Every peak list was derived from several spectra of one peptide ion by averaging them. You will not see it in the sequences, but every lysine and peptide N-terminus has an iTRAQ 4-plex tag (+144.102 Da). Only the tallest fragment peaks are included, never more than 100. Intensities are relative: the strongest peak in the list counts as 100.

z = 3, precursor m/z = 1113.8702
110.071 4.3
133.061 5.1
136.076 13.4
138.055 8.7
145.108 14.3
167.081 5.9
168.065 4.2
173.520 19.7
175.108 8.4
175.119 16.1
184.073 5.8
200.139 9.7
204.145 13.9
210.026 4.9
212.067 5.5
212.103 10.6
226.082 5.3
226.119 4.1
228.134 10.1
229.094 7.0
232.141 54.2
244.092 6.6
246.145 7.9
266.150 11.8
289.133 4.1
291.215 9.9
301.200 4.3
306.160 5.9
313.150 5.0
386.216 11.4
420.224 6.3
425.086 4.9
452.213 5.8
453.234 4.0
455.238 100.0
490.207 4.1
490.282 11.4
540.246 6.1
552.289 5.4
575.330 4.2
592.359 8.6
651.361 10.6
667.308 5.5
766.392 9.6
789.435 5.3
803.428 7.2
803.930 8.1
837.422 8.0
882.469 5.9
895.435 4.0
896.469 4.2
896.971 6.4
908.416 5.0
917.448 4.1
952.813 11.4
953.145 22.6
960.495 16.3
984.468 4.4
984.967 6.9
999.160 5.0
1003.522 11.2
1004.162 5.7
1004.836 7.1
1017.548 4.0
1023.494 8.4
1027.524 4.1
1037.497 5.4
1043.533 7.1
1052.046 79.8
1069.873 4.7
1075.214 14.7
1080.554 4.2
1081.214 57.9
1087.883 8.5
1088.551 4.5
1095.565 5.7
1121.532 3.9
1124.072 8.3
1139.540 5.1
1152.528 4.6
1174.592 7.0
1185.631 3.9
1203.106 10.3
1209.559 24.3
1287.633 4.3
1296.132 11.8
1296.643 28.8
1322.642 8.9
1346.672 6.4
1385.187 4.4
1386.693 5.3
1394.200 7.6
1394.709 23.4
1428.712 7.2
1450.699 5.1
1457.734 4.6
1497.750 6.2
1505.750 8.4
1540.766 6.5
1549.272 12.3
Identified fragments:
175.119	y1 +R
306.160	y2 +M
490.282	y4 +AL
766.392	y6 +FE
895.435	y7 +E
1023.494	y8 +Q
1152.528	y9 +E
1209.559	y10 +G
1322.642	y11 +I
1450.699	y12 +Q
1003.522	y15^2 +PKW
1052.046	y16^2 +P
1095.565	y17^2 +S
1124.072	y18^2 +G
1174.592	y19^2 +T
1203.106	y20^2 +G
1296.132	y22^2 +GE
1394.200	y24^2 +PV
232.141	b1 +S
386.216	b3 +PG
289.133	y2-17
1043.533	y16-17^2
1385.187	y24-18^2
1428.712	y25-98^2
1505.750	y27-98^2
455.238	b4-98
552.289	b5-98
651.361	b6-98
837.422	b8-98
1139.540	b12-98
803.428	b15-98^2
896.469	b16-98^2
960.495	b17-98^2
204.145	a1
301.200	a2
1081.214	prec-98^3
226.082	internal-GEG-18
244.092	internal-GEG
145.108	intact tag
803.930	b15-98^2 13C
896.971	b16-98^2 13C
1296.643	y22^2 13C
1394.709	y24^2 13C
Leading candidate: SPGS(+79.97)PVGEGTGSPPKWQIGEQEFEALMR (confidence 99%)
Modified residues: phosphorylation on S4; Chemical formula: C138[13C]6H224N37[15N]2O48PS; Calculated mass: 3338.5886 Da; Intensity explained: 62%; Stretches of unproven order: P2-G3, P5-V6, G7-E8, P14-W16, F23-E24, A25-L26

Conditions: Material from Plasmodium falciparum was analysed. The method of fragmentation was HCD.